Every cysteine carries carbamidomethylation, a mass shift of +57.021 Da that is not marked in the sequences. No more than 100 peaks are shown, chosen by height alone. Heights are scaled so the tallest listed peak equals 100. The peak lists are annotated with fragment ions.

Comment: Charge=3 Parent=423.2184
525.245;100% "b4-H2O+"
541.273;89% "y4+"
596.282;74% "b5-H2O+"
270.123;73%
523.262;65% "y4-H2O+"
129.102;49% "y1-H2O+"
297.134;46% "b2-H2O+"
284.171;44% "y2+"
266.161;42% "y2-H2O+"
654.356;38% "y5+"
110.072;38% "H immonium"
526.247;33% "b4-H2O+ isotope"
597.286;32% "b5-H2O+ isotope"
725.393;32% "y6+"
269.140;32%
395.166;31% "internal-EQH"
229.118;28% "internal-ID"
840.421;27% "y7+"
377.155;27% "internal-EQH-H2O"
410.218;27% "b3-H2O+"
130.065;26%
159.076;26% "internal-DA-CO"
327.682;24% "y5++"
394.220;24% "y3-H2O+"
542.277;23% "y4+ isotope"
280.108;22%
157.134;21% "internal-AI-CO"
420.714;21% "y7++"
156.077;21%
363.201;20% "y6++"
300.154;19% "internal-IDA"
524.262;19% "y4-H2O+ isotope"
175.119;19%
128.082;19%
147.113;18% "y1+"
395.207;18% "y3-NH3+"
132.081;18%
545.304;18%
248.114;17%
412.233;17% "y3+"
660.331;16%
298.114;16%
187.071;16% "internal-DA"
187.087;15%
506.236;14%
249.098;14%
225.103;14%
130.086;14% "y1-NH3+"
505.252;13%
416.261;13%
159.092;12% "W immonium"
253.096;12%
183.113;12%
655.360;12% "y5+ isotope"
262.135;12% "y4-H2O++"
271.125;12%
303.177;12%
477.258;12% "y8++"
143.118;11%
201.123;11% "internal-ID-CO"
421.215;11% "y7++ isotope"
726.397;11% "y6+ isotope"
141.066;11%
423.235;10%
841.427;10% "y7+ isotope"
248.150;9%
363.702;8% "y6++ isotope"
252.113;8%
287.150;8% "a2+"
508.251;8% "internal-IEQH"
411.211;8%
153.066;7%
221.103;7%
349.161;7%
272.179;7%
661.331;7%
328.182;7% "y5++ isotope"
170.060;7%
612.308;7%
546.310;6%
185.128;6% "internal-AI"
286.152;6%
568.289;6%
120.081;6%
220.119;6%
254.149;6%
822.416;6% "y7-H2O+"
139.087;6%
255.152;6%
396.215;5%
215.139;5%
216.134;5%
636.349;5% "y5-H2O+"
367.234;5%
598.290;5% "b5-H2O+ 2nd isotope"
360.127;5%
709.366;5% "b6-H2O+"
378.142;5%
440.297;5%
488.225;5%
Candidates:
1) QWIDAIEQHK: firm
Modifications: none | Chemical formula: C57H86N16O17 | Calculated mass: 1266.6357 Da | Explained intensity: 67% | Species: Homo sapiens | Observed mass: 1266.633 Da

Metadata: The biological material was derived from Homo sapiens. Spectra were acquired by HCD fragmentation.